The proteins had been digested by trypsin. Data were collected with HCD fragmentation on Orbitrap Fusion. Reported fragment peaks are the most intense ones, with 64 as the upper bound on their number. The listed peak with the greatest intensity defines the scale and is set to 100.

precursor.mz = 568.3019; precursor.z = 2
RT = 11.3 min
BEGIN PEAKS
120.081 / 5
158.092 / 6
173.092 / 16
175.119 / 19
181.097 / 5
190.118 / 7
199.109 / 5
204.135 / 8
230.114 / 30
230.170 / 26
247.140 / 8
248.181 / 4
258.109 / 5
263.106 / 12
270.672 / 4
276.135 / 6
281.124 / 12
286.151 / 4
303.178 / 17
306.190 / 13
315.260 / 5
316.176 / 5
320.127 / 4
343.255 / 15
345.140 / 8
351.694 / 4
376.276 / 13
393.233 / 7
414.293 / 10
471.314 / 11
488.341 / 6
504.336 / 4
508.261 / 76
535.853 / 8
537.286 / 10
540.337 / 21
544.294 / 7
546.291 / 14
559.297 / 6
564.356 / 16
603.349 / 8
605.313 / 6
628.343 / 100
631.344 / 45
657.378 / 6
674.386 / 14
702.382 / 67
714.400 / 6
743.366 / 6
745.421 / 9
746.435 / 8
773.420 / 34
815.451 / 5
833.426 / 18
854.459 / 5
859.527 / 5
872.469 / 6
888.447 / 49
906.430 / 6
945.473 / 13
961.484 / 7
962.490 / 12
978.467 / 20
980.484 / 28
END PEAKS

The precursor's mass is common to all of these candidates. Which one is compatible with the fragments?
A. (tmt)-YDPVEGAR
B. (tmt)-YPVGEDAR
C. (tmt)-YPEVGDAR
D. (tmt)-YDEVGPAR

Answer: A
b and y ions matched in the spectrum: 9 for A, 4 for B, 4 for C and 6 for D.

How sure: 0.90
Peak annotations:
175.119,y1+ +R
303.178,y3+ +GA
628.343,y6+ +PVE
743.366,y7+ +D
393.233,b1+ +(tmt)-Y
508.261,b2+ +D
605.313,b3+ +P
833.426,b5+ +VE
961.484,b7+ +GA
158.092,y1-NH3+
286.151,y3-NH3+
559.297,parent-H2O++
258.109,EGA internal
230.170,tag ion